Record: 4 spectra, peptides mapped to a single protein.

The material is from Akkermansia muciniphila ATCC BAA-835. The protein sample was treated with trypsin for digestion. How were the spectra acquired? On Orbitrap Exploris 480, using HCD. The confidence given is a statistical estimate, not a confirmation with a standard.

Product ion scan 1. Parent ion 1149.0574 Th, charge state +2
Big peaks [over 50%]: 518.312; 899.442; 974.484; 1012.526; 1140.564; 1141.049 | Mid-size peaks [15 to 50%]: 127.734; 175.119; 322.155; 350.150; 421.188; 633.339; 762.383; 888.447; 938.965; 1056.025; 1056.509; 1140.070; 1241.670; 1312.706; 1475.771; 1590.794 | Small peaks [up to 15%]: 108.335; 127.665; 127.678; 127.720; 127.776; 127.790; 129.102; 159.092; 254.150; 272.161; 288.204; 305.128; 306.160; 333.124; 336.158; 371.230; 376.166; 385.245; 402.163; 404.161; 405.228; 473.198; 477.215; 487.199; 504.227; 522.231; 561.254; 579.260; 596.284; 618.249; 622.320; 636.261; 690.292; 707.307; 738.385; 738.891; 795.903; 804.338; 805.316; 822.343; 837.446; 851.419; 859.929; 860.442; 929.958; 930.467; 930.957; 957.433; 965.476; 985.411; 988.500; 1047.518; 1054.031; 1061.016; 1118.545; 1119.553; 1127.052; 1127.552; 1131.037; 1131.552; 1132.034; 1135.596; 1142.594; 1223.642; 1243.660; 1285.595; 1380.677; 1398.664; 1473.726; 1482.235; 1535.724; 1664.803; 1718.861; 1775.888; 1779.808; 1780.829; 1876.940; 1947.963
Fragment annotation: 159.092 [imm W] | 175.119 [y1] | 306.160 [y2] | 322.155 [a2] | 336.158 [int. YAT] | 350.150 [b2] | 402.163 [int. TGQD] | 405.228 [y3] | 421.188 [b3] | 504.227 [b4-H2O] | 518.312 [y4] | 522.231 [b4] | 561.254 [b5-H2O] | 579.260 [b5] | 633.339 [y5] | 690.292 [b6-NH3] | 707.307 [b6] | 738.385 [y12(2+)] | 738.891 [y12(2+) M+1] | 762.383 [y6] | 795.903 [y13(2+)] | 804.338 [b7-H2O] | 805.316 [b7-NH3] | 822.343 [b7] | 851.419 [y14-NH3(2+)] | 859.929 [y14(2+)] | 888.447 [y15(2+)] | 899.442 [y7] | 929.958 [y16-H2O(2+)] | 930.467 [y16-H2O(2+) M+1] | 938.965 [y16(2+)] | 965.476 [y17-H2O(2+)] | 974.484 [y17(2+)] | 985.411 [b8] | 1012.526 [y8] | 1056.025 [y18(2+)] | 1223.642 [y10-H2O] | 1241.670 [y10] | 1285.595 [b11] | 1312.706 [y11] | 1380.677 [b12-H2O] | 1398.664 [b12] | 1475.771 [y12] | 1535.724 [b13] | 1590.794 [y13] | 1718.861 [y14] | 1775.888 [y15] | 1779.808 [b15] | 1876.940 [y16] | 1947.963 [y17]
Best candidate: WYATGQDYATKLHEDLVMR
Reliability: 0.99
Other possibilities: none close

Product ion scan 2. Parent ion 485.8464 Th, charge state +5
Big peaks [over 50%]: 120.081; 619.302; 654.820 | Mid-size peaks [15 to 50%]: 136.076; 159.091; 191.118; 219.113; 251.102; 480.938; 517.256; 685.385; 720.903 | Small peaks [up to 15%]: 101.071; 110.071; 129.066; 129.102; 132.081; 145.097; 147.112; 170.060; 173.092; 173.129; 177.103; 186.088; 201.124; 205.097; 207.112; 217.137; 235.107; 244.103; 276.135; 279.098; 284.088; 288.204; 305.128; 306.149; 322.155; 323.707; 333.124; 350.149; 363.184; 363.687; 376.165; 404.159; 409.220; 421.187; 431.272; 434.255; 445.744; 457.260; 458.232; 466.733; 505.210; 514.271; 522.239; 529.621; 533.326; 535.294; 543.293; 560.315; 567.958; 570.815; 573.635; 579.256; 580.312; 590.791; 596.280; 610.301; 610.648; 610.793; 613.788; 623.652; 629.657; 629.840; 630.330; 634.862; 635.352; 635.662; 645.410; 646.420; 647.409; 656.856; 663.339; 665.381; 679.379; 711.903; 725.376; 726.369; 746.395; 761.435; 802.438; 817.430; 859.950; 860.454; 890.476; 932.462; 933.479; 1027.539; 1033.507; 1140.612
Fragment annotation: 101.071 [imm Q] | 110.071 [imm H] | 129.102 [y1-H2O] | 136.076 [imm Y] | 147.112 [y1] | 159.091 [imm W] | 322.155 [a2] | 323.707 [y5(2+)] | 350.149 [b2] | 421.187 [b3] | 434.255 [y3] | 445.744 [y7(2+)] | 457.260 [y11(3+)] | 480.938 [y12(3+)] | 514.271 [y8(2+)] | 522.239 [b4] | 533.326 [y4] | 535.294 [y13(3+)] | 570.815 [y9(2+)] | 573.635 [y14(3+)] | 579.256 [b5] | 634.862 [y10(2+)] | 685.385 [y11(2+)] | 711.903 [y12-H2O(2+)] | 720.903 [y12(2+)] | 761.435 [y6] | 802.438 [y13(2+)] | 859.950 [y14(2+)] | 860.454 [y14(2+) M+1] | 890.476 [y7] | 1027.539 [y8] | 1140.612 [y9]
Best candidate: WYATGQDYATKLHEDLVMRK
Reliability: 0.99
Other possibilities: none close
Looks chimeric with: FAGFTDAWERQK, charge 3, m/z 485.91; its peaks: 219.113 [b2] | 276.135 [b3] | 431.272 [y3] | 560.315 [y4] | 746.395 [y5] | 817.430 [y6] | 932.462 [y7] | 1033.507 [y8]

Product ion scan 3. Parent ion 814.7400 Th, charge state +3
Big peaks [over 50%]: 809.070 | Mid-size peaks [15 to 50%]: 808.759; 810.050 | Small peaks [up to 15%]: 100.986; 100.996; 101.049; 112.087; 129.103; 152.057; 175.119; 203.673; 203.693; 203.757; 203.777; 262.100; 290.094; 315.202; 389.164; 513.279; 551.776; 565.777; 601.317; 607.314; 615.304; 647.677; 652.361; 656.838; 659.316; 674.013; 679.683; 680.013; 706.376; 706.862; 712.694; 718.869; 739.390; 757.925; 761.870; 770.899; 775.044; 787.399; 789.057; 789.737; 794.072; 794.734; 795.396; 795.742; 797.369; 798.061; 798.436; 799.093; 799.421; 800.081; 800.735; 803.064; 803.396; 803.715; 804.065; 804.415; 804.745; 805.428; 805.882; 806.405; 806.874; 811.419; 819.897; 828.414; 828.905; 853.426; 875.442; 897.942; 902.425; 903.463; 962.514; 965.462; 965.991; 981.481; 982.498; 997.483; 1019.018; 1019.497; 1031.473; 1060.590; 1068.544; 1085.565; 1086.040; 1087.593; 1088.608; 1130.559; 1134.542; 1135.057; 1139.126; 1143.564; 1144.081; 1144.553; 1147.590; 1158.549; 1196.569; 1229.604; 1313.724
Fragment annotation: 112.087 [imm R-NH3] | 175.119 [y1] | 262.100 [a2] | 290.094 [b2] | 389.164 [b3] | 513.279 [y5] | 565.777 [b9(2+)] | 607.314 [y11(2+)] | 615.304 [b10(2+)] | 652.361 [y6-NH3] | 656.838 [y12(2+)] | 706.376 [y13(2+)] | 739.390 [y7-NH3] | 770.899 [y14(2+)] | 787.399 [b6] | 809.070 [parent-NH3(3+)] | 819.897 [y15-NH3(2+)] | 828.414 [y15(2+)] | 853.426 [y8-NH3] | 897.942 [y16-NH3(2+)] | 902.425 [b7] | 965.462 [b16(2+)] | 981.481 [y9-NH3] | 1019.018 [y18-NH3(2+)] | 1031.473 [b8] | 1068.544 [y19-NH3(2+)] | 1086.040 [b19(2+)] | 1130.559 [b9] | 1134.542 [b20(2+)] | 1196.569 [y11-NH3] | 1229.604 [b10]
Best candidate: CWVNKRDEVVSQQNSRPSGPR
Reliability: 0.99
Other possibilities: none close

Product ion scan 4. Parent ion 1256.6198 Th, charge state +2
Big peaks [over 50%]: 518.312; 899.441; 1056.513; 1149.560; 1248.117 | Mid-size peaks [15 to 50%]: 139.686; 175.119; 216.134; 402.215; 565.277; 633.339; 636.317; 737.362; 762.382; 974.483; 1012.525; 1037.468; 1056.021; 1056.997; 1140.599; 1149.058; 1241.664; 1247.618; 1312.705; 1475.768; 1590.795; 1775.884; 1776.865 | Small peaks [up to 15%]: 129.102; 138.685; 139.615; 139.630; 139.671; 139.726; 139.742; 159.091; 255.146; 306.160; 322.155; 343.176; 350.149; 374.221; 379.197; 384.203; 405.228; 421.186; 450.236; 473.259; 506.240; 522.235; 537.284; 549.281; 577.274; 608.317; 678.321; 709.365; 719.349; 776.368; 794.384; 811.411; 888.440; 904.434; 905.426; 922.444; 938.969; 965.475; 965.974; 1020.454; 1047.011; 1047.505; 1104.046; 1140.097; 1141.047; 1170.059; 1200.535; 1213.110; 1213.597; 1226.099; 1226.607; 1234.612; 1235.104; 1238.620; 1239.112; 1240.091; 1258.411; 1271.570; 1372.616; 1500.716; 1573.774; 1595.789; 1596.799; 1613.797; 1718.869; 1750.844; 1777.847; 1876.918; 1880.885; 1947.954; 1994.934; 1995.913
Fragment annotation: 159.091 [imm W] | 175.119 [y1] | 216.134 [b2] | 306.160 [y2] | 322.155 [int. WY-CO] | 350.149 [int. WY] | 374.221 [a3] | 384.203 [b3-H2O] | 402.215 [b3] | 405.228 [y3] | 421.186 [int. WYA] | 518.312 [y4] | 522.235 [int. WYAT] | 537.284 [a4] | 549.281 [int. KWYA] | 565.277 [b4] | 608.317 [a5] | 633.339 [y5] | 636.317 [b5] | 709.365 [a6] | 719.349 [b6-H2O] | 737.362 [b6] | 762.382 [y6] | 776.368 [b7-H2O] | 794.384 [b7] | 888.440 [y15(2+)] | 899.441 [y7] | 904.434 [b8-H2O] | 922.444 [b8] | 938.969 [y16(2+)] | 965.475 [y17-H2O(2+)] | 965.974 [y17-NH3(2+)] | 974.483 [y17(2+)] | 1012.525 [y8] | 1037.468 [b9] | 1047.011 [y18-H2O(2+)] | 1047.505 [y18-NH3(2+)] | 1056.021 [y18(2+)] | 1104.046 [b19(2+)] | 1149.058 [y19(2+)] | 1149.560 [y19(2+) M+1] | 1200.535 [b10] | 1213.110 [y20(2+)] | 1241.664 [y10] | 1247.618 [parent-H2O(2+)] | 1248.117 [parent-NH3(2+)] | 1271.570 [b11] | 1312.705 [y11] | 1372.616 [b12] | 1475.768 [y12] | 1500.716 [b13] | 1573.774 [y13-NH3] | 1590.795 [y13] | 1595.789 [b14-H2O] | 1596.799 [b14-H2O M+1] | 1613.797 [b14] | 1718.869 [y14] | 1750.844 [b15] | 1775.884 [y15] | 1876.918 [y16] | 1947.954 [y17] | 1994.934 [b17]
Best candidate: SKWYATGQDYATKLHEDLVMR
Reliability: 0.99
Other possibilities: none close

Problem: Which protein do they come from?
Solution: Small ribosomal subunit protein uS3 (rpsC, B2UMT3).

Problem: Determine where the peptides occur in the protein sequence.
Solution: SKWYATGQDYATKLHEDLVMR (20-40), WYATGQDYATKLHEDLVMR (22-40), WYATGQDYATKLHEDLVMRK (22-41), CWVNKRDEVVSQQNSRPSGPR (202-222).

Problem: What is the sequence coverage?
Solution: 19% coverage, from 43 of 229 residues.